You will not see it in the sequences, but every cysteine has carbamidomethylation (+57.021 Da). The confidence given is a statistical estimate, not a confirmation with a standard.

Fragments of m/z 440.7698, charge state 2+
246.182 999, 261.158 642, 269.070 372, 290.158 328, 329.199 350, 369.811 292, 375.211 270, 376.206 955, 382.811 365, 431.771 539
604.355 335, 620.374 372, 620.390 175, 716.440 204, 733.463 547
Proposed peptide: FLNFIVK - 98%
Mods: none
Formula: C45H69N9O9
Monoisotopic mass: 879.5218 Da
Mass error: +3.7 ppm
Explained intensity: 49%
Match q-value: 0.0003
Species: Brucella abortus
Order taken from the database: N3-I5, V6-K7
Identified fragments:
y2: 246.182
b2: 261.158
precursor-H2O^2: 431.771
y5: 620.374
y6-NH3: 716.440
y6: 733.463

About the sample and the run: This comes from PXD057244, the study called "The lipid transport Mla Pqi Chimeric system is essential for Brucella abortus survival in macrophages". Source species: Brucella abortus. The study characterises Mpc, a lipid transport complex with homology to the Mla and Pqi systems, in Brucella abortus, looking at its roles in envelope stress tolerance, macrophage survival and outer membrane vesicle lipid composition. This proteomics dataset is a Strep-tag pull-down of MpcA from a strain carrying chromosomal MpcA-StrepTag, used to identify its interaction partners. Digestion: trypsin. MS instrument: timsTOF Pro.